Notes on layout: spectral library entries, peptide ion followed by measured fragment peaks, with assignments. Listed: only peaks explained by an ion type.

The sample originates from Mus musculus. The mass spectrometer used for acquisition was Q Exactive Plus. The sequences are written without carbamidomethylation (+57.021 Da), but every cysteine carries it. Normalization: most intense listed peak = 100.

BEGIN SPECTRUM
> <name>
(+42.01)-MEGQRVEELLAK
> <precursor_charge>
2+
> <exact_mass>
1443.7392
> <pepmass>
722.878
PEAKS
101.108|6.0% K immonium
102.055|15.9% E immonium
104.053|5.6% M immonium
129.102|77.7% y1-H2O+
130.086|38.3% y1-NH3+
146.063|7.6% a1+
147.112|75.9% y1+
174.058|12.9% b1+
200.139|19.6% y2-H2O+
201.124|6.6% y2-NH3+
218.149|93.8% y2+
259.092|4.7% int(EE)
303.101|5.3% b2+
331.233|30.4% y3+
436.700|5.4% b7++
444.318|15.7% y4+
501.220|20.8% b8++
557.762|6.8% b9++
571.828|19.4% y10++
573.357|6.1% y5+
636.352|5.6% y11++
644.281|5.7% b5+
702.398|4.2% y6+
713.869|8.1% prec-H2O++
743.350|6.5% b6+
872.389|19.8% b7+
1001.431|88.9% b8+
1086.523|7.3% a9+
1114.517|100.0% b9+
1199.603|25.3% a10+
1210.572|5.2% b10-NH3+
1227.601|81.5% b10+
1270.645|16.4% a11+
1298.640|57.3% b11+
END SPECTRUM
Chance of being right: 0.99

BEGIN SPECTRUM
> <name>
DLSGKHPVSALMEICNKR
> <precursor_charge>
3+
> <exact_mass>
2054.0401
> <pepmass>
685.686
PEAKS
175.118|38.5% y1+
186.123|9.7% int(GK)
201.123|100.0% a2+
229.118|31.2% b2+
273.155|8.5% int(SGK)
345.688|9.6% y5++
410.210|11.3% y6++
417.257|8.9% y3+
475.729|14.2% y7++
487.250|23.3% int(LMEI)
487.753|38.1% b10-H2O++
496.760|15.6% b10++
553.303|11.4% b11++
577.286|40.7% y4+
602.303|15.3% y10-H2O++
620.313|34.3% b6-H2O+
638.324|9.4% b6+
690.369|40.5% y5+
709.366|27.3% y12++
768.890|14.6% y13-H2O++
777.895|19.9% y13++
819.412|53.9% y6+
913.969|23.6% y16++
950.452|58.8% y7+
992.514|12.7% b10+
1063.538|14.5% y8+
1105.597|13.7% b11+
1221.605|27.1% y10+
1417.727|17.7% y12+
END SPECTRUM
Chance of being right: 0.99

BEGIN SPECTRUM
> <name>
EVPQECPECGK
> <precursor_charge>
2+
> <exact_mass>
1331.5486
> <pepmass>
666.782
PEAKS
101.071|3.4% Q immonium
102.055|4.2% a1+
129.102|27.9% y1-H2O+
130.086|4.6% y1-NH3+
133.043|2.2% C(cam) immonium
147.113|11.8% y1+
198.123|7.1% int(PQ-CO)
201.123|34.4% a2+
204.134|6.5% y2+
211.107|3.7% b2-H2O+
226.118|31.8% int(PQ)
229.118|7.5% b2+
230.112|2.4% int(QE-CO)
258.108|2.4% int(QE)
355.160|11.5% int(PQE)
364.164|9.8% y3+
495.192|3.9% y8-H2O++
504.198|3.2% y8++
515.191|7.6% int(PQEC)
544.212|17.3% y9-NH3++
552.726|100.0% y9++
590.259|23.5% y5+
741.279|2.9% int(PQECPE)
750.290|15.8% y6+
861.321|4.1% y7-H2O+
879.332|30.4% y7+
990.361|7.8% y8-NH3+
1007.391|9.5% y8+
1104.443|27.0% y9+
END SPECTRUM
Chance of being right: 0.99